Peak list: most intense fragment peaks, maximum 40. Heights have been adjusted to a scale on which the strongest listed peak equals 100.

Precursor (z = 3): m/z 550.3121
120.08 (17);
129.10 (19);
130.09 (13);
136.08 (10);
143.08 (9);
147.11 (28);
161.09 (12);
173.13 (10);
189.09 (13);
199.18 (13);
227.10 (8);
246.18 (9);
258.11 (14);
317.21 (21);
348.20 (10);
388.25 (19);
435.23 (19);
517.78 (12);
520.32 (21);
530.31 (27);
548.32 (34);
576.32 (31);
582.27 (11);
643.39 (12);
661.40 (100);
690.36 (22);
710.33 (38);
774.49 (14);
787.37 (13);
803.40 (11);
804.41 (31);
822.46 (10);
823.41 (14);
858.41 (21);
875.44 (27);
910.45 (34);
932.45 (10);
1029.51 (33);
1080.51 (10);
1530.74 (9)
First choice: PIHSILIANNGMAAVK - 99%
Modified residues: none | Molecular formula: C73H125N21O20S | Mass error: +0.9 ppm | Intensity explained: 61% | Bond coverage: 11 of 15 | Order taken from the database: P1-H3, G11-M12
Assignments: y1-H2O (129.10); y1-NH3 (130.09); AA internal (143.08); y1 (147.11); y2 (246.18); b3 (348.20); y4 (388.25); b4 (435.23); a5 (520.32); b5-H2O (530.31); b5 (548.32); y6 (576.32); b6-H2O (643.39); b6 (661.40); y7 (690.36); b7 (774.49); y8-NH3 (787.37); y8 (804.41); y9-NH3 (858.41); y9 (875.44)

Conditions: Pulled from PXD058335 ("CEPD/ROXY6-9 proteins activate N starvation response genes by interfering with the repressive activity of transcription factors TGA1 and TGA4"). Sampled organism(s): Arabidopsis thaliana. Conditions of this sample: strain: Col-0; material: root; treatment: biotin 150 µM, 1 h; extract: streptavidin pull-down of biotinylated proteins. Enzyme used for proteolysis: trypsin. The data come from Q Exactive HF. Fragment m/z values are singly charged equivalents where a charge could be assigned, and as recorded otherwise.